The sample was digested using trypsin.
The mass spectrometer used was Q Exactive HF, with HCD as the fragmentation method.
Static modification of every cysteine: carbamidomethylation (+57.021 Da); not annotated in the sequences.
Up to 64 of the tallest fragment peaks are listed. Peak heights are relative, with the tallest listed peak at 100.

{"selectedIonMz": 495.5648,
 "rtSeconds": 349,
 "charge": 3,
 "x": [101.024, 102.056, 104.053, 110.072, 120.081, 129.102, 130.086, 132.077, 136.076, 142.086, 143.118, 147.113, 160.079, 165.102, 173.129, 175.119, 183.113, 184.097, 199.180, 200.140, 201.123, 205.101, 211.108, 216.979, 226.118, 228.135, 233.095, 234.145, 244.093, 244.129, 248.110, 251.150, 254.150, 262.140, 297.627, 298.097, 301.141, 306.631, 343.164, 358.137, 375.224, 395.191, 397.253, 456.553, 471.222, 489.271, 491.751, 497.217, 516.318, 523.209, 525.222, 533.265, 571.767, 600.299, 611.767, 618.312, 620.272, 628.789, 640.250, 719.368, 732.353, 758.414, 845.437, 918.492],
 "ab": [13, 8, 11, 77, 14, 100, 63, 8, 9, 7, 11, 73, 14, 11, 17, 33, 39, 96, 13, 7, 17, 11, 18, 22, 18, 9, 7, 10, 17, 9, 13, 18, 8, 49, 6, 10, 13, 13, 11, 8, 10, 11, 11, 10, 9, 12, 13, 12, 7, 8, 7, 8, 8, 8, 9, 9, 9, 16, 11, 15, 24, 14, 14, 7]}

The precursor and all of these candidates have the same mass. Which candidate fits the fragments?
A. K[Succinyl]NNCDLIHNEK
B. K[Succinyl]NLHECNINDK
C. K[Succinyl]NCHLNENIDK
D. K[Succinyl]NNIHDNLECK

Chosen: C (K[Succinyl]NCHLNENIDK). Match counts for b and y ions: 4 for A, 6 for B, 12 for C and 4 for D.

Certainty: 0.99
Fragment assignments:
| m/z | ion |
|---|---|
| 129.102 | y1-H2O |
| 110.072 | imm(H) |
| 147.113 | y1 |
| 130.086 | y1-NH3 |
| 262.140 | y2 |
| 732.353 | y6 |
| 201.123 | a1 |
| 628.789 | y10^2 |
| 845.437 | y7 |
| 491.751 | y8^2 |
| 489.271 | y4 |
| 640.250 | b4 |
| 343.164 | b2 |
| 375.224 | y3 |
| 471.222 | int LNEN |
| 618.312 | y5 |
| 244.129 | y2-H2O |
| 620.272 | y10-NH3^2 |
| 571.767 | y9^2 |
| 102.056 | imm(E) |
| 358.137 | int NEN |
| 600.299 | y5-H2O |
| 525.222 | int NCHL |